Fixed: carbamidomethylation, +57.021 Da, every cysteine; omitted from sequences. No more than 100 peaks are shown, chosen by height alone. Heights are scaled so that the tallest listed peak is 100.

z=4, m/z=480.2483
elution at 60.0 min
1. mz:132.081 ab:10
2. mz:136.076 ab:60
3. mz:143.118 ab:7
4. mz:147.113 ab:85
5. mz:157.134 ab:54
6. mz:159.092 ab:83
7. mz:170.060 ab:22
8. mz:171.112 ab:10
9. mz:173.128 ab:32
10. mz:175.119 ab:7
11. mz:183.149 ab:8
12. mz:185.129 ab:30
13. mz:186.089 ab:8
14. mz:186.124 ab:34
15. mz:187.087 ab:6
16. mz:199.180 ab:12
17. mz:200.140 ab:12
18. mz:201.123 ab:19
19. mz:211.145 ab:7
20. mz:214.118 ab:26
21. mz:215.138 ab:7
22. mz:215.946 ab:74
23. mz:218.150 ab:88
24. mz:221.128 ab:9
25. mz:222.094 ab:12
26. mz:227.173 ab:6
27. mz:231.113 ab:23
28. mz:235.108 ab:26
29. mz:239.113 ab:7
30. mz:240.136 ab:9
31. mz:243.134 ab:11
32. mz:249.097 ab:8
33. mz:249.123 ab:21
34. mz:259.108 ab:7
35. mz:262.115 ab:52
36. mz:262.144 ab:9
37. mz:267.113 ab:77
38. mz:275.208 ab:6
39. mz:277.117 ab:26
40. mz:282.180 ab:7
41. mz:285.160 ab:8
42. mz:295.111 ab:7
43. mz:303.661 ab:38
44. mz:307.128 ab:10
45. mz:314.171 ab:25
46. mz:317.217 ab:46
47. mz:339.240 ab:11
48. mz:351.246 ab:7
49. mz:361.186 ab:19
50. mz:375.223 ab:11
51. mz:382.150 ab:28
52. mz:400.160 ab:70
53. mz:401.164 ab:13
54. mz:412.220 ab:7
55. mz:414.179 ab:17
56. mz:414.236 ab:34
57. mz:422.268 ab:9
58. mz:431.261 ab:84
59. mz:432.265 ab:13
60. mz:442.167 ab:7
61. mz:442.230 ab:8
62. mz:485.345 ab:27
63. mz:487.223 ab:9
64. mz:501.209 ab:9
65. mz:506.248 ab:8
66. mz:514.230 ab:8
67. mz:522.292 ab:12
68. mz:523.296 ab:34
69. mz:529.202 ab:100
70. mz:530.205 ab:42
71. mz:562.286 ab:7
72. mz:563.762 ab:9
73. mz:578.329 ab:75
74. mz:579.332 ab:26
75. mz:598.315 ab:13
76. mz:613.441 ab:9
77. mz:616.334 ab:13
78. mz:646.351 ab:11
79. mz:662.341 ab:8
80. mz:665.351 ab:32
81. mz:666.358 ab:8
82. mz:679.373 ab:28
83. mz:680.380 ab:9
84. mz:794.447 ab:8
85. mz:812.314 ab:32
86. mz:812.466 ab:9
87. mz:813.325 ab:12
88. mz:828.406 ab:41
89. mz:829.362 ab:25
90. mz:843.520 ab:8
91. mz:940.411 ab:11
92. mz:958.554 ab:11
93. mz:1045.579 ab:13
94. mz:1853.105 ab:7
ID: DFHEPGEKVSLTFNVAK
Match confidence: firm
Modified residues: none
Elemental formula: C87H132N22O27
Calculated mass: 1916.9632 Da
Precursor mass error: +0.5 ppm
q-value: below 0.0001
From protein: Multiple sugar-binding transport ATP-binding protein MsmK (msmK, Q00752)
Taxon: Streptococcus mutans
Precursor neutral mass: 1916.964 Da
Stretches of unproven order: D1-H3, P5-E7, V9-S10
Ion assignments: 147.11 y1, 200.14 y2-H2O, 201.12 y2-NH3, 218.15 y2, 235.11 a2, 317.22 y3, 361.19 int FNV, 382.15 b3-H2O, 400.16 b3, 401.16 b3 isotope, 412.22 int PGEK, 414.18 int FHE, 414.24 y4-NH3, 431.26 y4, 432.27 y4 isotope, 501.21 a4, 529.20 b4, 530.21 b4 isotope, 563.76 b10^2, 578.33 y5, 579.33 y5 isotope, 598.32 int PGEKVS, 662.34 y6-NH3, 679.37 y6, 680.38 y6 isotope, 812.31 b7, 813.33 b7 isotope, 940.41 b8
Likely also present: ALEFEVWSDTEKPIKK/4 at m/z 480.76, with 185.13 b2, 275.21 y2, 314.17 b3, 485.35 y4, 613.44 y5, 958.55 y8, 1045.58 y9

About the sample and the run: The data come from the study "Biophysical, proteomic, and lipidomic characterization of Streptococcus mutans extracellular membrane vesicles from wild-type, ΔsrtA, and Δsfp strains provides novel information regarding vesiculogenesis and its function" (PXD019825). The sample comes from Streptococcus mutans serotype C. Conditions of this sample: material: cytoplasmic membrane; medium: Terleckyj defined medium; genotype: wild type. Protease: trypsin. Mass spectrometer: Q Exactive HF.